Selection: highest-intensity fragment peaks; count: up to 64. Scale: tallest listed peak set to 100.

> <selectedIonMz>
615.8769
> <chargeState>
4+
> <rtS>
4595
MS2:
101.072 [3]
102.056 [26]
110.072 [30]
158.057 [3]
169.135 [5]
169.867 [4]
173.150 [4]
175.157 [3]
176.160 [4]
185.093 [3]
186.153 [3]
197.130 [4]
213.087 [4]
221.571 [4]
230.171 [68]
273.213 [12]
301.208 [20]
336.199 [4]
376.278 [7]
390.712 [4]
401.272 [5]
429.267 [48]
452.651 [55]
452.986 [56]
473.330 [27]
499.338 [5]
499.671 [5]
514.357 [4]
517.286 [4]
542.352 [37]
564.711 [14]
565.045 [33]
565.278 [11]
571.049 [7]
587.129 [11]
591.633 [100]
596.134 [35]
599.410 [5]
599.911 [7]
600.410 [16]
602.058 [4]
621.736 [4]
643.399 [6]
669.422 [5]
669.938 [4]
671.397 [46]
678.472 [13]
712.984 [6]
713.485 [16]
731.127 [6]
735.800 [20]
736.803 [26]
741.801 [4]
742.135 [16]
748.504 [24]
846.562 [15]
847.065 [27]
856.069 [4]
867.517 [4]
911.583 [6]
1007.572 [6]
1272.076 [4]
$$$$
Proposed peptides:
1) [TMT6plex]-AQLEPVAS[Phospho]PAK[TMT6plex]K[TMT6plex]PK[TMT6plex]	99%
Modifications: a TMT 6/10/11-plex tag on the N-terminus, phosphorylation on S8, a TMT 6/10/11-plex tag on K11, a TMT 6/10/11-plex tag on K12 and a TMT 6/10/11-plex tag on K14; Formula: C98[13C]16H195N22[15N]4O30P; Intensity explained: 53%; Source protein: Plectin (Plec, Q9QXS1); Protein positions: 1436-1449; Organism: Mus musculus
Annotated peaks:
- y1, 376.28
- y2, 473.33
- y6(2+), 678.47
- y6(3+), 452.65
- b1, 301.21
- b2, 429.27
- b3, 542.35
- b4, 671.40
- b6, 867.52
- y7-98(2+), 712.98
- y8-98(2+), 748.50
- y10-98(2+), 846.56
- b8-98, 1007.57
- a1, 273.21
- a2, 401.27
- a3, 514.36
- a4, 643.40
- imm(Q), 101.07
- imm(E), 102.06
- cleaved tag, 230.17
- y6(3+)+i, 452.99
- y10-98(2+)+i, 847.07

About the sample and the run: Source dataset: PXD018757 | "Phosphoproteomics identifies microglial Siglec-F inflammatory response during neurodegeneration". The sample was sourced from Mus musculus. The sample: method: TMT labelled, phosphopeptide enrichment, LC-MS/MS. Digestion enzyme: trypsin. The experiment used HCD for fragmentation.